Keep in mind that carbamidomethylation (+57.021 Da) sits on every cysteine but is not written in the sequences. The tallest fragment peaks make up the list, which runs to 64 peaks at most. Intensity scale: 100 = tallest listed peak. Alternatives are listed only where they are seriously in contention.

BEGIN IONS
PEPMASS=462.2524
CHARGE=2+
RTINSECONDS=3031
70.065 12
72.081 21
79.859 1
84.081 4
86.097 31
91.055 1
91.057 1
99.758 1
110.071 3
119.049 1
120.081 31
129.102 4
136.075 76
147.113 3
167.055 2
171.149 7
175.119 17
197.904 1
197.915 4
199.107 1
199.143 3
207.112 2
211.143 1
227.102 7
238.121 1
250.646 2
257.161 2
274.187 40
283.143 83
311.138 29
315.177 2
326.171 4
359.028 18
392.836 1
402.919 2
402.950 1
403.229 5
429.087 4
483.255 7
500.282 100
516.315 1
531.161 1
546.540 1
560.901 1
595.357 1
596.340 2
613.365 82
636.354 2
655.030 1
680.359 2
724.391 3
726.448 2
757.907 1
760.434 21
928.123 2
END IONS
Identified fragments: [(175.119, "y1"), (274.187, "y2"), (403.229, "y3"), (500.282, "y4"), (250.646, "y4 2+"), (613.365, "y5"), (760.434, "y6"), (311.138, "b2"), (257.161, "y2-NH3"), (483.255, "y4-NH3"), (595.357, "y5-H2O"), (596.340, "y5-NH3"), (283.143, "a2"), (199.107, "int. PE-CO"), (211.143, "int. LP"), (227.102, "int. PE"), (326.171, "int. PEV"), (70.065, "imm. P"), (72.081, "imm. V"), (86.097, "imm. L/I"), (120.081, "imm. F"), (136.075, "imm. Y")]
Proposed peptide: YFLPEVR, 0.99
PTMs: none
Calculated monoisotopic mass: 922.4913 Da
Matched intensity: 87%
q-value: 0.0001

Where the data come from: Taxon: Schistosoma mansoni. Conditions of this sample: material: esophageal fragment of adult worm; time: adult, 45 days after mouse infection. Digested with trypsin. Spectra were acquired on Q Exactive HF.